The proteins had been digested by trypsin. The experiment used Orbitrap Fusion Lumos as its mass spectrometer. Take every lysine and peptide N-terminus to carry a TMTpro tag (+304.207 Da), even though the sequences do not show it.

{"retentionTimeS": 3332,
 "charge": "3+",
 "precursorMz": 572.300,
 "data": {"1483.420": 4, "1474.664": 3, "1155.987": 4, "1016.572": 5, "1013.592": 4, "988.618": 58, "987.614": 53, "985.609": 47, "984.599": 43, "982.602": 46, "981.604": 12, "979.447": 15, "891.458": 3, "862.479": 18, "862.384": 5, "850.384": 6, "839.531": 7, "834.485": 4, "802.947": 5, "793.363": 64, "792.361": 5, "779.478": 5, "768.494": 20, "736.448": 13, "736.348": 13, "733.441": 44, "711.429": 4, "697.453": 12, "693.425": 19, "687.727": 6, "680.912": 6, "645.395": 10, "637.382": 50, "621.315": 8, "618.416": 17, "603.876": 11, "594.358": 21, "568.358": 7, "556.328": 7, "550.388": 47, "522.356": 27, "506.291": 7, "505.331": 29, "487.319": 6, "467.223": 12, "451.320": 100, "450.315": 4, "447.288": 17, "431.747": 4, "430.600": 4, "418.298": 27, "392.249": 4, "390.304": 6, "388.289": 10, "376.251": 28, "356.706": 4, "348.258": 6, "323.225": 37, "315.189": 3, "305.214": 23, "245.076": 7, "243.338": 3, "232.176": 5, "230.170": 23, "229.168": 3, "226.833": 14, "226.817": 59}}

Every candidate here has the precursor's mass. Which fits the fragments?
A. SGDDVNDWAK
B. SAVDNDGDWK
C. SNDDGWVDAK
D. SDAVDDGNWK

It's C: SNDDGWVDAK. Matched fragment ions of the b and y series: 3 for A, 2 for B, 10 for C and 2 for D.

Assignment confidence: near certain
Peak identities:
| m/z | ion |
|---|---|
| 451.320 | y1 |
| 522.356 | y2 |
| 637.382 | y3 |
| 736.448 | y4 |
| 392.249 | b1 |
| 506.291 | b2 |
| 621.315 | b3 |
| 736.348 | b4 |
| 793.363 | b5 |
| 979.447 | b6 |
| 505.331 | y2-NH3 |
| 305.214 | whole tag |